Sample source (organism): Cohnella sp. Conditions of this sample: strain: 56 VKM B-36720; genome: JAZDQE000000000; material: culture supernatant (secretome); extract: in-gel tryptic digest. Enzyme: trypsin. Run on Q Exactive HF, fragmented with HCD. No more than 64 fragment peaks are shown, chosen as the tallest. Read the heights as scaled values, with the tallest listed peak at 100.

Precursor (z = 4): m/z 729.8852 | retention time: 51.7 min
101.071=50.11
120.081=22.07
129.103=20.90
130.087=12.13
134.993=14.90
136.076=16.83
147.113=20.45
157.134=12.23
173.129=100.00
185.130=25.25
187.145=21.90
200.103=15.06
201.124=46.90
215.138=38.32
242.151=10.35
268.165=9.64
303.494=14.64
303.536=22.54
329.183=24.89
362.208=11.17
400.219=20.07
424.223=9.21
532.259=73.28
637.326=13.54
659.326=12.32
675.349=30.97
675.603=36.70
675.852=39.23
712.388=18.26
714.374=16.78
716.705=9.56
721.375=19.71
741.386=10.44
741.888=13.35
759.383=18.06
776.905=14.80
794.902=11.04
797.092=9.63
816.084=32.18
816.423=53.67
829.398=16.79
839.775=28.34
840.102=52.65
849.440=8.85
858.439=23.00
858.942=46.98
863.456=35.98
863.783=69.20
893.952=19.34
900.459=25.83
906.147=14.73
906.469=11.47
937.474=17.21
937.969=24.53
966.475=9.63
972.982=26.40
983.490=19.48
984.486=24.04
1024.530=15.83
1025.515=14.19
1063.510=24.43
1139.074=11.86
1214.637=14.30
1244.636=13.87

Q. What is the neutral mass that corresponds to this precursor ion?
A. The m/z less the proton mass (1.00728), all multiplied by 4, is 2915.512 Da.

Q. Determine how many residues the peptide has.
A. A total of 27 residues.

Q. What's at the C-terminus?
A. Lysine, symbol K.

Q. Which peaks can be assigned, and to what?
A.
147.113	y1
714.374	y6
829.398	y7
966.475	y8
1063.510	y9
532.259	y9 2+
637.326	y11 2+
794.902	y14 2+
858.942	y15 2+
1024.530	y18 2+
759.383	y20 3+
797.092	y21 3+
816.084	y22 3+
839.775	y23 3+
863.456	y24 3+
906.147	y25 3+
201.124	b2
329.183	b3
400.219	b4
129.103	y1-H2O
130.087	y1-NH3
906.469	y16-H2O 2+
1214.637	y22-H2O 2+
173.129	a2
200.103	internal-QA
242.151	internal-LQ
101.071	imm(Q)
816.423	y22 3+ 13C
840.102	y23 3+ 13C
863.783	y24 3+ 13C

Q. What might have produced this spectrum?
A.
#1 SLQAAGLEVSMIKDVTPIPHN[+0.9840]GC[+57.0215]RPPK (98%)

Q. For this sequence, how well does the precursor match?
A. The m/z calculates to 729.8822, so the error is +4.1 ppm.

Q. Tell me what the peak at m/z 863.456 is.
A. mz=863.456; ion=y24 3+; description=the last 24 residues (AAGLEVSMIKDVTPIPHNGCRPPK), charge 3+

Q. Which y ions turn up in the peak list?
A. y1, y6, y7, y8, y9, y11, y14, y15, y18, y20, y21, y22, y23, y24 and y25.